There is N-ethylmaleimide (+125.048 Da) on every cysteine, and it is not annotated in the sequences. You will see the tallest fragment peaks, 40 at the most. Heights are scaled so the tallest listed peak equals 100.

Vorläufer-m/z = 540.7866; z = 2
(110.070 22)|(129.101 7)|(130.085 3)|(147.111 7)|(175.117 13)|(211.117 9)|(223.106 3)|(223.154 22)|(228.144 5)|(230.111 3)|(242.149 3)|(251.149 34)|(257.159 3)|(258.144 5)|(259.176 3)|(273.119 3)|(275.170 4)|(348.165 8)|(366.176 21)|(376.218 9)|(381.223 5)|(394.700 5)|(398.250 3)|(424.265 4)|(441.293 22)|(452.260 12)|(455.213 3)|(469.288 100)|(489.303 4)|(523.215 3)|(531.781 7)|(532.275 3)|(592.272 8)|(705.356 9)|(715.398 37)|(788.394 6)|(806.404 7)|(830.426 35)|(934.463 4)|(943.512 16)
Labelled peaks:
y1: 147.111
y2: 275.170
y3: 376.218
y4: 489.303
y6: 715.398
y7: 830.426
y8: 943.512
b2: 251.149
b3: 366.176
b5: 592.272
b6: 705.356
b7: 806.404
b8: 934.463
y1-H2O: 129.101
y1-NH3: 130.085
y2-H2O: 257.159
y2-NH3: 258.144
b3-H2O: 348.165
b7-H2O: 788.394
b7-H2O 2+: 394.700
a2: 223.154
precursor-H2O 2+: 531.781
precursor-NH3 2+: 532.275
int TQ: 230.111
int LDPE: 455.213
imm. H: 110.070
Proposed peptide: HLDPEITQK
Certainty: 99%
Molecular formula: C47H77N13O16; Mass error: -2.3 ppm; Backbone bonds with an ion: 7 of 8; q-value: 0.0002; Precursor neutral mass: 1079.559 Da

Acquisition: The study covers Yarrowia lipolytica and Rhodotorula toruloides. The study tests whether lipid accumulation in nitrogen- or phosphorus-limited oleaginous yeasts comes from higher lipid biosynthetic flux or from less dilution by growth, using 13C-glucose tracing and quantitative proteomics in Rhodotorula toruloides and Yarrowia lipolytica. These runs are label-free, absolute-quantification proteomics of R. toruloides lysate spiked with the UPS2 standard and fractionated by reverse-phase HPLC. The sample: strain: IFO0880; material: cells; method: label-free data-dependent acquisition, Orbitrap Fusion Lumos. The digesting enzyme was trypsin. Tandem mass spectra were obtained by HCD.